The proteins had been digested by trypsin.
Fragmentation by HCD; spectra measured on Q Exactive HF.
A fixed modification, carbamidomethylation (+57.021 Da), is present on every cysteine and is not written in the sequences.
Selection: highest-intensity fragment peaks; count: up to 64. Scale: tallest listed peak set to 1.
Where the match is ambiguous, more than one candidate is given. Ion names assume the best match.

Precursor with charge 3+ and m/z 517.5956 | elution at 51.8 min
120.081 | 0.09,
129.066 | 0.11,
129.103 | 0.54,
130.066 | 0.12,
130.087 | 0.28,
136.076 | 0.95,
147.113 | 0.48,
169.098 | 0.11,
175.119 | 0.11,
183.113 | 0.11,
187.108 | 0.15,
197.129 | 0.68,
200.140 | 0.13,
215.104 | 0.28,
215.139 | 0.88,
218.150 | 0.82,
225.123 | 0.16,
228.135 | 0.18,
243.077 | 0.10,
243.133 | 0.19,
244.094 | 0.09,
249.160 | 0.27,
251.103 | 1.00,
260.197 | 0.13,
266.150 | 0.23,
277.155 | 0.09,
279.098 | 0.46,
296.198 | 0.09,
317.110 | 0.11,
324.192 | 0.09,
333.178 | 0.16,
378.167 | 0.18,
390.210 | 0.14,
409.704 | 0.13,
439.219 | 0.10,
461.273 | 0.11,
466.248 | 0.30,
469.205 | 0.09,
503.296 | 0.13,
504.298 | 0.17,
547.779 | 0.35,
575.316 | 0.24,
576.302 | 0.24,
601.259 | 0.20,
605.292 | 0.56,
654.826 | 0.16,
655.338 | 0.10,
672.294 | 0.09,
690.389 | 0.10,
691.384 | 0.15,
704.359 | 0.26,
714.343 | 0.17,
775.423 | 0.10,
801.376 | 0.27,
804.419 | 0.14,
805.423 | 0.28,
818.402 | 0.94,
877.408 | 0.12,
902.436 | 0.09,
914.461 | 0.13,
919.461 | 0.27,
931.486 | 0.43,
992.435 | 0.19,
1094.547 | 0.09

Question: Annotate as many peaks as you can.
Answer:
  147.113 y1 +K
  218.150 y2 +A
  333.178 y3 +D
  461.273 y4 +K
  575.316 y5 +N
  704.359 y6 +E
  818.402 y7 +N
  409.704 y7^2
  931.486 y8 +L
  466.248 y8^2
  1094.547 y9 +Y
  547.779 y9^2
  605.292 y10^2 +D
  654.826 y11^2 +V
  243.133 b2 +EL
  129.103 y1-H2O
  130.087 y1-NH3
  200.140 y2-H2O
  801.376 y7-NH3
  914.461 y8-NH3
  225.123 b2-H2O
  324.192 b3-H2O
  439.219 b4-H2O
  215.139 a2
  187.108 internal-VD-CO
  215.104 internal-VD
  228.135 internal-LN
  244.094 internal-NE
  249.160 internal-YL-CO
  251.103 internal-DY-CO
  277.155 internal-YL
  279.098 internal-DY
  378.167 internal-VDY
  136.076 Y immonium

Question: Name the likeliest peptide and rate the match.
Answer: ELVDYLNENKDAK
Reliability: secure, 99%

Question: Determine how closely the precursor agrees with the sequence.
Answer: The error is +1.7 ppm, given a calculated m/z of 517.5947.

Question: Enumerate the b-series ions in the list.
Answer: b2.

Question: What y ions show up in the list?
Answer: y1, y2, y3, y4, y5, y6, y7, y8, y9, y10 and y11.

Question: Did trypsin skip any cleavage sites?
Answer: After K10; 1 in total.